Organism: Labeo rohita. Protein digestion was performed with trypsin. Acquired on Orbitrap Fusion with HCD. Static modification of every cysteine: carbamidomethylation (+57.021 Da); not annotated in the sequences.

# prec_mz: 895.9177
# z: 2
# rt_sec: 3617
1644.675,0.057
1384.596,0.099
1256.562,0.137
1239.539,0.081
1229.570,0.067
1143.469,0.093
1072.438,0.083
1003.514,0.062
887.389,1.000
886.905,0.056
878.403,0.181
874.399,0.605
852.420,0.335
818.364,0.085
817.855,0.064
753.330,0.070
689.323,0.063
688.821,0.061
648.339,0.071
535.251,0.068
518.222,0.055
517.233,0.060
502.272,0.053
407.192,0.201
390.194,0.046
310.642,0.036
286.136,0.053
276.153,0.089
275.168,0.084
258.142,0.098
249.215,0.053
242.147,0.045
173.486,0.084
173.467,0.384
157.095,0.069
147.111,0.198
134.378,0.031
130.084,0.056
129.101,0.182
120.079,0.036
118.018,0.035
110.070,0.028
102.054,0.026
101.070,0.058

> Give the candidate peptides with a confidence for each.
(+43.01)-LEEEEDRGAALQMEK - 85%; alternatively something else - 15%

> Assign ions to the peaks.
y1 +K = 147.111, y2 +E = 276.153, y3 +M = 407.192, y4 +Q = 535.251, y5 +L = 648.339, y9 = 1003.514, y9++ = 502.272, y12++ +EED = 688.821, y13++ +E = 753.330, y14++ +E = 817.855, b1 +(+43.01)-L = 157.095, b2 +E = 286.136, b9 = 1072.438, b10 +A = 1143.469, b11 +L = 1256.562, b12 +Q = 1384.596, b14 +ME = 1644.675, y1-NH3 = 130.084, y4-H2O = 517.233, y4-NH3 = 518.222, y11-H2O = 1229.570, b11-NH3 = 1239.539, a1 = 129.101, a2 = 258.142, prec-H2O++ = 886.905, prec-NH3++ = 887.389, internal LQ = 242.147, Imm-Q = 101.070, Imm-E = 102.054, y12++ iso1 = 689.323, y14++ iso1 = 818.364

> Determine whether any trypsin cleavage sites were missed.
1, C-terminal to R7.

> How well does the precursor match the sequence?
Calc. m/z 895.9149, error +3.1 ppm.